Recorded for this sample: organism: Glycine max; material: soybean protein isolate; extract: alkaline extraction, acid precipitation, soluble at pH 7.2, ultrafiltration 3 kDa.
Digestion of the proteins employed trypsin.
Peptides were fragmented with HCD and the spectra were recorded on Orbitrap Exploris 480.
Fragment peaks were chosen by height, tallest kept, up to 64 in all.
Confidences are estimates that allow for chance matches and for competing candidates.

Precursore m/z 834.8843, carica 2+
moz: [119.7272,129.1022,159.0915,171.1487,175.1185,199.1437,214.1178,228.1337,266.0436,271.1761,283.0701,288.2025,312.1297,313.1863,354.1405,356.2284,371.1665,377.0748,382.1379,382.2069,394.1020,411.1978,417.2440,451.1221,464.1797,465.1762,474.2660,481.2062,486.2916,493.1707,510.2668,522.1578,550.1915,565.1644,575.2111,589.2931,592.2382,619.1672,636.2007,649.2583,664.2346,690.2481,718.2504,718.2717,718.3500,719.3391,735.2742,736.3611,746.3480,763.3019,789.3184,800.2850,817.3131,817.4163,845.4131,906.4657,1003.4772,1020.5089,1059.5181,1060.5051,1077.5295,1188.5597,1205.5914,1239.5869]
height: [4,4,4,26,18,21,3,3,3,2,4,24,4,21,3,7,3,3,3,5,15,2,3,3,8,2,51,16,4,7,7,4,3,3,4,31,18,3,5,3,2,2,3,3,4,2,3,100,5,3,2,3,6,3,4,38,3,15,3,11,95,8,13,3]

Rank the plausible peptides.
VVNC(triox)QGNAVFDGELR, probability 0.90

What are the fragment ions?
171.1487 is a_2 | 175.1185 is y_1 | 199.1437 is b_2 | 214.1178 is int(VN) | 266.0436 is int(NC(triox)) | 271.1761 is y_2-NH3 | 288.2025 is y_2 | 313.1863 is b_3 | 371.1665 is int(QGNA) | 394.1020 is int(NC(triox)Q) | 417.2440 is y_3 | 451.1221 is int(NC(triox)QG) | 464.1797 is b_4 | 474.2660 is y_4 | 493.1707 is int(VNC(triox)Q) | 575.2111 is b_5-NH3 | 589.2931 is y_5 | 592.2382 is b_5 | 649.2583 is b_6 | 718.3500 is y_6-H2O | 719.3391 is y_6-NH3 | 736.3611 is y_6 | 763.3019 is b_7 | 817.3131 is b_8-NH3 | 817.4163 is y_7-H2O | 906.4657 is y_8 | 1003.4772 is y_9-NH3 | 1020.5089 is y_9 | 1059.5181 is y_10-H2O | 1060.5051 is y_10-NH3 | 1077.5295 is y_10 | 1188.5597 is y_11-NH3 | 1205.5914 is y_11

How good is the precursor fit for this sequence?
Error in ppm: -2.0 (calculated m/z 834.8859).

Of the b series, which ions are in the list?
b2, b3, b4, b5, b6 and b7.